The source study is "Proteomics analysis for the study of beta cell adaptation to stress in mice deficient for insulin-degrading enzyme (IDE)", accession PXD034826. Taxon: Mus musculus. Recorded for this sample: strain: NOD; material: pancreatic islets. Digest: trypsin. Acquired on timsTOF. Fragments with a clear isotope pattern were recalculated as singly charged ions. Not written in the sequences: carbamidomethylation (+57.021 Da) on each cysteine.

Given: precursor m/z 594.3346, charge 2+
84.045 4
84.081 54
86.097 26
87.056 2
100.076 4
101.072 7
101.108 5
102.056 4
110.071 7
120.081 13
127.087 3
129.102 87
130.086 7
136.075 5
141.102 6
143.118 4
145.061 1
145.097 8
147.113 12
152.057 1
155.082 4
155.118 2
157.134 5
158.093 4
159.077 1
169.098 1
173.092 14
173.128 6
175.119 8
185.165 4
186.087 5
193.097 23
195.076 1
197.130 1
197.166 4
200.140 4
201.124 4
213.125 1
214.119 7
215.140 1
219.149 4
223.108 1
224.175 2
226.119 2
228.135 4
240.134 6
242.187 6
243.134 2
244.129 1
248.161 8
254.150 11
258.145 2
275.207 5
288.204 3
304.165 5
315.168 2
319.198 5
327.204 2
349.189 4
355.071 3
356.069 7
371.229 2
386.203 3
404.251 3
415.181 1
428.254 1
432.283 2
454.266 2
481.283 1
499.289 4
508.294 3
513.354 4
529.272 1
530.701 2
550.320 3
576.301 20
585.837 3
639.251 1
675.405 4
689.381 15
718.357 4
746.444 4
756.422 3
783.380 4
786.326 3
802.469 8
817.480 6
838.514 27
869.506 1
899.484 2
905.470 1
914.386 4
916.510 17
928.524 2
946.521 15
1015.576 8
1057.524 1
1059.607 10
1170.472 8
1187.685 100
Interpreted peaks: 84.045 [imm E-H2O], 84.081 [imm K-NH3], 86.097 [imm L/I], 87.056 [imm N], 101.108 [imm K], 102.056 [imm E], 129.102 [y1-H2O+], 130.086 [y1-NH3+], 145.097 [a2+], 147.113 [y1+], 155.082 [b2-H2O+], 173.092 [b2+], 254.150 [b3-H2O+], 275.207 [y2+], 315.168 [int. TVN], 327.204 [int. VNL], 386.203 [b4+], 404.251 [y3+], 415.181 [int. LGDE], 428.254 [int. TVNL], 481.283 [b5-H2O+], 499.289 [b5+], 508.294 [y9++], 576.301 [y5+], 689.381 [y6+], 802.469 [y7+], 899.484 [y8-NH3+], 916.510 [y8+], 1015.576 [y9+]
Putative IDs: {"ATVNLLGDEKK": "almost certain"}
PTMs: none; Molecular formula: C51H90N14O18; Monoisotopic mass: 1186.6558 Da; Mass error: -0.9 ppm; Bonds covered: 8 of 10; From protein: Receptor expression-enhancing protein (Reep5, G3X8R0); Protein's organism: Mus musculus; Neutral mass: 1186.655 Da